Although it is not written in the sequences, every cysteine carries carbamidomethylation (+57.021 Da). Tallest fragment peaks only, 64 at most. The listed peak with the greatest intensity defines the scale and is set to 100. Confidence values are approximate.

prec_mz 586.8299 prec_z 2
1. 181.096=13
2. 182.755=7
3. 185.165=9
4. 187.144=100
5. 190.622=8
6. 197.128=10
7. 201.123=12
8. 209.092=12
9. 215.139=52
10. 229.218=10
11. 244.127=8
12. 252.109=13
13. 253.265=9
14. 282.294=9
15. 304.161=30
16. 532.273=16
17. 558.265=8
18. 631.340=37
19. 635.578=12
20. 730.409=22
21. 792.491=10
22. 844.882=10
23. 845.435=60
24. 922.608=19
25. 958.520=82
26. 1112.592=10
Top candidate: TLLDVVLDER
Match confidence: high
Modified residues: none
Formula: C51H89N13O18
Precursor error: +0.3 ppm
Matched intensity: 70%
Protein: Dynein heavy chain, cytoplasmic (CTHT_0038920, G0S3U5)
Protein positions: 3982-3991
Order not shown by the fragments: T1-L2, L7-D8, E9-R10
Peak identities: 187.144 -> a2, 958.520 -> y8, 845.435 -> y7, 215.139 -> b2, 631.340 -> y5, 304.161 -> y2, 730.409 -> y6, 532.273 -> y4, 197.128 -> b2-18

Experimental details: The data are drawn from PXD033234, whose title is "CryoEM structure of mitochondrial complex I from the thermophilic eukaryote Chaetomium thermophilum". Sampled organism(s): Thermochaetoides thermophila. The sample: material: purified mitochondrial complex I. Proteins were proteolysed with trypsin. Setup: Orbitrap Fusion Lumos, HCD.